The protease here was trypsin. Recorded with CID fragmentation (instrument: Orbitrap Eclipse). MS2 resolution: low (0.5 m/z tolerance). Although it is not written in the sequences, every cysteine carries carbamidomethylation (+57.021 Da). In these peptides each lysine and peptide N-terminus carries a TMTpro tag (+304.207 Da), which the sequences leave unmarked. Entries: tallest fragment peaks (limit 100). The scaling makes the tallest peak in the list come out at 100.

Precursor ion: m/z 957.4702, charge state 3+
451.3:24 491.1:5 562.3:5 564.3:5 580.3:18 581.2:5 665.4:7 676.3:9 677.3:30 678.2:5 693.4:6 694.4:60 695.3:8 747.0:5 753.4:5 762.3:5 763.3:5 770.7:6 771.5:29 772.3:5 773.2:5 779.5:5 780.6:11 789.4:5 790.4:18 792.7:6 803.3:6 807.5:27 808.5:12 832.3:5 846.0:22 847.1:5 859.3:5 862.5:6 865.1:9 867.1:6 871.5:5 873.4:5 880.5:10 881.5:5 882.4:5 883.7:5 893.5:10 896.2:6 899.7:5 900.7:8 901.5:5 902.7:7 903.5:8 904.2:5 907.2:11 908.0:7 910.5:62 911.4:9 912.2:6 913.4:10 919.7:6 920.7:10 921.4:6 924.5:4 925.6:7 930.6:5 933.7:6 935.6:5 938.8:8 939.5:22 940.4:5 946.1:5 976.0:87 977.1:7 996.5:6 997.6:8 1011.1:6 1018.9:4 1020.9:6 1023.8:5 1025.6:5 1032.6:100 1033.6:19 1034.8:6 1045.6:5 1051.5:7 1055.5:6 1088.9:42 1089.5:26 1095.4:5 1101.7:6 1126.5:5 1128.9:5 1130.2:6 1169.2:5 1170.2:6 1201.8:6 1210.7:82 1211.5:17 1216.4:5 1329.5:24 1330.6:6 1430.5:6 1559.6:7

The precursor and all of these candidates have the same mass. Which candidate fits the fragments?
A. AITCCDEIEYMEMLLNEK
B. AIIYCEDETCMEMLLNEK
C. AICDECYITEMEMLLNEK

Candidate C, AICDECYITEMEMLLNEK. How many b and y ions does each candidate match? 10 for A, 9 for B and 12 for C.

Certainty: confident
Peak labels: y1 (451.3), y2-H2O (562.3), y2 (580.3), y2 13C (581.2), y3-H2O (676.3), y3-NH3 (677.3), y3-NH3 13C (678.2), y3 (694.4), y3 13C (695.3), y10(2+) or b10-H2O(2+) (771.5), b10(2+) (780.6), y4-NH3 (790.4), y4 (807.5), y4 13C (808.5), b11(2+) (846.0), b5 (893.5), y5-NH3 (903.5), b12(2+) (910.5), y5 (920.7), b13(2+) (976.0), b14(2+) (1032.6), y6 (1051.5), b15(2+) (1088.9), b17(2+) (1210.7), b7 (1216.4), b8 (1329.5), b8 13C (1330.6), b9 (1430.5), b10 (1559.6)